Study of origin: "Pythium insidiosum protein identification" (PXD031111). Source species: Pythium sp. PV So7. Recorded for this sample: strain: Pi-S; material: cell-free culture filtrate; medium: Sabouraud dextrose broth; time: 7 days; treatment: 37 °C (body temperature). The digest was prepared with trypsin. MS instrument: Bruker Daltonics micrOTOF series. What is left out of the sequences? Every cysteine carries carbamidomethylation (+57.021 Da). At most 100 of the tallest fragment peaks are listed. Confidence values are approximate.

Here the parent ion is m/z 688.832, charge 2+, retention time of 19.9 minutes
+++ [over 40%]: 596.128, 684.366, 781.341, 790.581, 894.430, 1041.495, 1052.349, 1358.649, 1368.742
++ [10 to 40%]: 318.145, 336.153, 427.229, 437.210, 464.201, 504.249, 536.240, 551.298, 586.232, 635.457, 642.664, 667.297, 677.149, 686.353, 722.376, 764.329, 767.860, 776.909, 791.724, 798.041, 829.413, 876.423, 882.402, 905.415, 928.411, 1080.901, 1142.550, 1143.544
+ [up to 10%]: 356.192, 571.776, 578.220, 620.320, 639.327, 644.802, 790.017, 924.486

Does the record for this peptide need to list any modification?
No modification to report.

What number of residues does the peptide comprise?
The peptide has 12 residues.

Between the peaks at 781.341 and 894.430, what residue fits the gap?
The residue matching the gap of 113.089 is leucine or isoleucine (L/I), residue mass 113.084.

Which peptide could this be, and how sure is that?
{"AYTFINYNADGK": 0.99}

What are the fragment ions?
b_3-H2O = 318.145, b_3 = 336.153, y_5 = 504.249, y_10++ = 571.776, y_11-NH3++ = 644.802, y_6 = 667.297, y_7-NH3 = 764.329, y_7 = 781.341, y_8-H2O = 876.423, y_8 = 894.430, y_9 = 1041.495, y_10 = 1142.550

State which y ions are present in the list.
y5, y6, y7, y8, y9 and y10.